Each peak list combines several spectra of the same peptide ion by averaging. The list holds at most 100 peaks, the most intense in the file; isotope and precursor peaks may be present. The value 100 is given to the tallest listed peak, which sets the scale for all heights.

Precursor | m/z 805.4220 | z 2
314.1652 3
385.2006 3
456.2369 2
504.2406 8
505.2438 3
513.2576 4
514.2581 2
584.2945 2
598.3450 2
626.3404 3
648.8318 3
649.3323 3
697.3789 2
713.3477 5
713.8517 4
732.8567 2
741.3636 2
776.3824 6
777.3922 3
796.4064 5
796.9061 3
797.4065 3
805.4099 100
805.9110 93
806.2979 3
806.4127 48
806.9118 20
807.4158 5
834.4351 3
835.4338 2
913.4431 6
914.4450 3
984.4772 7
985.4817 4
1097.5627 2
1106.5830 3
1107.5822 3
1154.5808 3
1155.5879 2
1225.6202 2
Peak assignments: 504.24 is y4, 776.38 is y7 +GSK, 913.44 is y8 +H, 984.48 is y9 +A, 1097.56 is y10 +I, 1154.58 is y11 +G, 1225.62 is y12 +A, 648.83 is y13²⁺ +A, 713.35 is y14²⁺ +E, 314.17 is b3 +ALE, 385.20 is b4 +A, 456.24 is b5 +A, 513.26 is b6 +G, 626.34 is b7 +I, 697.38 is b8 +A, 834.44 is b9 +H, 1106.58 is b12 +GSK, 598.35 is a7, 796.41 is p-H2O²⁺, 805.41 is p²⁺, 505.24 is y4+i, 514.26 is b6+i, 649.33 is y13²⁺+i, 713.85 is y14²⁺+i, 777.39 is y7+i, 796.91 is p-H2O²⁺+i, 797.41 is p-H2O²⁺+2i, 805.91 is p²⁺+i, 806.41 is p²⁺+2i, 806.91 is p²⁺+3i, 835.43 is b9+i, 914.45 is y8+i, 985.48 is y9+i, 1107.58 is b12+i, 1155.59 is y11+i
Rank 1: ALEAAGIAHGSKPMEK
Probability correct: 99%
Cleavages seen: 9 of 15 | Order taken from the database: A1-L2, G10-K12, P13-K16

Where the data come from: Sample source (organism): Zea mays. The fragments were produced by CID.